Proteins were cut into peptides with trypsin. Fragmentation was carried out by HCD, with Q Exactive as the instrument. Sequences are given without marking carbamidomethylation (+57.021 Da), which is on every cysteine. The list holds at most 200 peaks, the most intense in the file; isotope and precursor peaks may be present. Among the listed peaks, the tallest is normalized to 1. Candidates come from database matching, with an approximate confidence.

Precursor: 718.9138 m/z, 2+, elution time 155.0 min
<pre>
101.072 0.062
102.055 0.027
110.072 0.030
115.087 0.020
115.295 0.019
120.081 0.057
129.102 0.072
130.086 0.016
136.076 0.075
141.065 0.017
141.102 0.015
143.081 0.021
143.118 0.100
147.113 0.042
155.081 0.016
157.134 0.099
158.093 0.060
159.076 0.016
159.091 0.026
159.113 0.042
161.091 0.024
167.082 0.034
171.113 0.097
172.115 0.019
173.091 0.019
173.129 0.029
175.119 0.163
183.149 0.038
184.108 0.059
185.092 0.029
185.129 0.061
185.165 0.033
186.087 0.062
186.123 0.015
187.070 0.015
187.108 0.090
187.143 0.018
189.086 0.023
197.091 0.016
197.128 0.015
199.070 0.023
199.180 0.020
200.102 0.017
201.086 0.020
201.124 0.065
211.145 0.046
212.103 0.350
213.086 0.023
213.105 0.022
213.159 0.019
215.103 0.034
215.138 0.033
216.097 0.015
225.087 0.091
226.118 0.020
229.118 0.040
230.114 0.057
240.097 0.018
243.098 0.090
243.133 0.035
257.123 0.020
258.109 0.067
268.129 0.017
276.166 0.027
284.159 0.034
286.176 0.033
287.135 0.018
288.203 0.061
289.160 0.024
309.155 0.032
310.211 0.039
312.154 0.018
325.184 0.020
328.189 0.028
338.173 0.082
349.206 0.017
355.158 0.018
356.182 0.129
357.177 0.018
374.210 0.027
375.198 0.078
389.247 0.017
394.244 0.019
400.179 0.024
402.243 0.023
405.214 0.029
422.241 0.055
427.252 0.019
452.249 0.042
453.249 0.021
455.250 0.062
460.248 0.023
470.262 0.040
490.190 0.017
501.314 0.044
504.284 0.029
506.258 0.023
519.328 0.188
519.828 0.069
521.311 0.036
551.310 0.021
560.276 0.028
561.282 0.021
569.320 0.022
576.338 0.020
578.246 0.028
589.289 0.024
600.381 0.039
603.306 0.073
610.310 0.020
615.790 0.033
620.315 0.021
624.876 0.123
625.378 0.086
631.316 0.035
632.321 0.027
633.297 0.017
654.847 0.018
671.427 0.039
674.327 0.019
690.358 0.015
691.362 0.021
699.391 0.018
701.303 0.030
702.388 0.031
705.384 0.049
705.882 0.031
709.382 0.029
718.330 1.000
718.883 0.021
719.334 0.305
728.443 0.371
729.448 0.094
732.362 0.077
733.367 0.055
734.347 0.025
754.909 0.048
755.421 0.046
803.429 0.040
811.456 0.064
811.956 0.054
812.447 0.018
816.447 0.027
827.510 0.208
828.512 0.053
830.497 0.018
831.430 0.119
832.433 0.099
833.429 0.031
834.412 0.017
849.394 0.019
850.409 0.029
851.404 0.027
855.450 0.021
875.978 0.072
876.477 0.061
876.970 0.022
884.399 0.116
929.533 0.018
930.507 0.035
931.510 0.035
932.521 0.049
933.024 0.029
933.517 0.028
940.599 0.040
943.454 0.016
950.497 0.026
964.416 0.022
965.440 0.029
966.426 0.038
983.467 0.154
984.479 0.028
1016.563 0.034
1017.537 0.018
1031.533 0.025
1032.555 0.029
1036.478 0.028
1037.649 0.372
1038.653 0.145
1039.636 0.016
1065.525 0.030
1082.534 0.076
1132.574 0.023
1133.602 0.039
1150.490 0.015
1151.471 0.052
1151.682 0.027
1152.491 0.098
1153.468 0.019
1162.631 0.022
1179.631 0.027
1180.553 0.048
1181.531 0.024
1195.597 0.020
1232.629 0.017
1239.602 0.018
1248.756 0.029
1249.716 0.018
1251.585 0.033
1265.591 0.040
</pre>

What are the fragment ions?
1037.649 is y10 | 728.443 is y7 | 827.510 is y8 | 519.328 is y10 2+ | 175.119 is y1 | 1038.653 is y10 M+1 | 624.876 is y12 2+ | 729.448 is y7 M+1 | 625.378 is y12 2+ M+1 | 519.828 is y10 2+ M+1 | 158.093 is y1-NH3 | 422.241 is PNPL internal | 828.512 is y8 M+1 | 501.314 is y4 | 940.599 is y9 | 310.211 is PLV internal | 600.381 is y5 | 671.427 is y6 | 521.311 is PNPLV internal | 309.155 is PNP internal | 709.382 is b7 | 1248.756 is y12 | 1151.682 is y11 | 161.091 is a2 | 400.179 is b4 | 289.160 is y2 | 402.243 is y3 | 189.086 is b2 | 610.310 is b6 | 576.338 is y11 2+ | 268.129 is b3-H2O

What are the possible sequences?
{"TSPNPLVGAVVLNR": "confident"}